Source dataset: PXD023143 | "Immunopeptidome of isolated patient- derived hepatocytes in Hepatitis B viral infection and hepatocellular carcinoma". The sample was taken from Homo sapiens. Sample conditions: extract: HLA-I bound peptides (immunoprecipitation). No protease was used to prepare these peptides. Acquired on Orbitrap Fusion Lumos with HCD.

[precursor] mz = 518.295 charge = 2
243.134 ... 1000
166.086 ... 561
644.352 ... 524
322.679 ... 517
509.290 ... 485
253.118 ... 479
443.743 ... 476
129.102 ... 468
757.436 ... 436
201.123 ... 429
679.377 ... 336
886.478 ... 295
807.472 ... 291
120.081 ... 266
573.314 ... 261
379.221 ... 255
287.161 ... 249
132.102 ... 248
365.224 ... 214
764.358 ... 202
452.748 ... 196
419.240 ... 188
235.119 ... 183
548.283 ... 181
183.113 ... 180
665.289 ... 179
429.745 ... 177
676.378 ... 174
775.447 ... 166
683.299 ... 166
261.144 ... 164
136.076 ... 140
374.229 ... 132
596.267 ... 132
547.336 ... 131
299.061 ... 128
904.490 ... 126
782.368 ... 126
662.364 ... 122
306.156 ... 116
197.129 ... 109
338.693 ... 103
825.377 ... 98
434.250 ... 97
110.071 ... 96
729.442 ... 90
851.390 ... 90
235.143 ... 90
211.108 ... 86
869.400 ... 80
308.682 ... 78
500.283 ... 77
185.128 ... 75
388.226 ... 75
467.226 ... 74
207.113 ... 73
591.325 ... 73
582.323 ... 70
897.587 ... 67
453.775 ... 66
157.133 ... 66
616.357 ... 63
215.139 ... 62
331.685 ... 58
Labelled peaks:
243.134 y2-H2O
644.352 b6-H2O
322.679 b6-H2O++
509.290 precursor-H2O++
443.743 b8-H2O++
757.436 b7-H2O
201.123 a2
679.377 y6
886.478 b8-H2O
807.472 y7
573.314 b5-H2O
379.221 b7-H2O++
287.161 b5-H2O++
132.102 y1
452.748 b8++
419.240 int. PHAL
235.119 int. PH
548.283 int. PHALE
775.447 b7
261.144 y2
374.229 y3
904.490 b8
662.364 b6
306.156 int. PHA
434.250 int. KPHA
110.071 Imm-H
211.108 b2-H2O
185.128 int. AL
388.226 b7++
591.325 b5
582.323 y5
453.775 y8++
157.133 int. AL-CO
331.685 b6++
Suggested sequence: EVKPHALEL [0.99]
Observed mass: 1034.575 Da
Residues whose order the peaks leave open: none